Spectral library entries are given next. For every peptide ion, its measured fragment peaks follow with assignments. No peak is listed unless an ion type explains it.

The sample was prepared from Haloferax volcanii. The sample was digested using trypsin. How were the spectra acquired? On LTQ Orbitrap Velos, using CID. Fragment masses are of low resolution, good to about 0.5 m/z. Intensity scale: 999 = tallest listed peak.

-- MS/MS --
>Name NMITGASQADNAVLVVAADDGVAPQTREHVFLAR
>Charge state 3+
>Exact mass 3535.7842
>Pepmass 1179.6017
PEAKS
1590.2 = 742 [y31++ or b31++]
1475.7 = 775 [y28++]
1432.2 = 426 [y27++]
1332.7 = 280 [y25++]
1275.1 = 313 [y24++]
1218.2 = 76 [y23++]
1132.9 = 195 [y21++]
1103.6 = 73 [b11]
1076.5 = 196 [y20++]
1027.0 = 402 [y19++ or y30+++]
977.4 = 181 [y18++]
848.8 = 295 [y15++]
791.3 = 999 [y14++]
677.5 = 109 [y11++]
Confidence in the match: 99%